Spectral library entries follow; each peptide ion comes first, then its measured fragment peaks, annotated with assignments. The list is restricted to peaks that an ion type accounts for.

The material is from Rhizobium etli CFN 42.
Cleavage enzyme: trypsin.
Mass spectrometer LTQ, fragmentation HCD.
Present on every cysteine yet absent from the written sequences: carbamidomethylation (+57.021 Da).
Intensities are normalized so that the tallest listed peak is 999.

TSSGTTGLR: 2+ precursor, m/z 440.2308
- 117.0663=11 "internal SG-CO"
- 127.0508=14 "internal SG-H2O"
- 145.0613=39 "internal SG"
- 147.0770=23 "internal SS-CO"
- 157.0613=12 "internal SS-H2O"
- 158.0930=16 "y1-NH3"
- 161.0926=410 "a2"
- 171.0770=88 "b2-H2O"
- 175.0719=25 "internal SS"
- 175.1195=91 "y1"
- 189.0875=215 "b2"
- 258.1093=37 "b3-H2O"
- 265.1592=20 "y5-H2O++"
- 288.2035=15 "y2"
- 293.6698=49 "y6-H2O++"
- 315.1303=13 "b4-H2O"
- 328.1996=18 "y3-NH3"
- 337.1859=193 "y7-H2O++"
- 345.2256=107 "y3"
- 380.7023=24 "y8-H2O++"
- 428.2623=13 "y4-H2O"
- 429.2463=16 "y4-NH3"
- 446.2735=162 "y4"
- 547.3214=119 "y5"
- 586.3326=32 "y6-H2O"
- 604.3429=380 "y6"
- 673.3644=98 "y7-H2O"
- 691.3749=999 "y7"
- 760.3968=62 "y8-H2O"
- 778.4072=225 "y8"
P(correct): 99%

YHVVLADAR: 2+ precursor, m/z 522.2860
- 110.0717=106 "imm. H"
- 136.0762=33 "imm. Y"
- 158.0927=22 "y1-NH3"
- 175.1194=85 "y1"
- 209.1402=51 "internal HV-CO"
- 229.1300=20 "y2-NH3"
- 237.1352=79 "internal HV"
- 246.1566=644 "y2"
- 273.1353=183 "a2"
- 301.1302=963 "b2"
- 336.2034=19 "internal HVV"
- 361.1842=23 "y3"
- 400.1988=427 "b3"
- 432.2208=56 "y4"
- 440.7545=256 "y8++"
- 499.2670=76 "b4"
- 513.2817=28 "p-H2O++"
- 545.3051=204 "y5"
- 612.3519=33 "b5"
- 644.3741=601 "y6"
- 743.4425=999 "y7"
- 798.4157=46 "b7"
- 880.5056=18 "y8"
P(correct): 99%

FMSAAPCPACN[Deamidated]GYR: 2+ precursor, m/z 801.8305
- 120.0812=115 "imm. F"
- 159.0768=30 "internal SA"
- 175.1194=46 "y1"
- 219.0804=18 "internal MS"
- 230.0963=52 "internal PC-CO"
- 230.1142=80 "internal SAA"
- 251.1218=174 "a2"
- 258.0912=137 "internal PC"
- 272.1070=46 "internal MSA-H2O"
- 279.1169=87 "b2"
- 290.1173=43 "internal MSA"
- 329.1295=27 "internal APC"
- 348.1382=79 "b3-H2O"
- 361.1548=58 "internal MSAA"
- 366.1492=72 "b3"
- 395.2046=322 "y3"
- 419.1754=66 "b4-H2O"
- 437.1860=27 "b4"
- 480.2285=30 "a5"
- 490.2126=21 "b5-H2O"
- 492.2219=30 "y4-H2O"
- 499.6970=26 "y8++"
- 508.2239=25 "b5"
- 510.2318=66 "y4"
- 548.2220=119 "y9++"
- 583.7401=27 "y10++"
- 670.2628=35 "y5"
- 821.3235=16 "y7-NH3"
- 838.3525=325 "y7"
- 998.3841=71 "y8"
- 1078.4137=31 "y9-NH3"
- 1095.4365=999 "y9"
- 1166.4734=147 "y10"
- 1237.5131=49 "y11"
- 1324.5448=124 "y12"
P(correct): 99%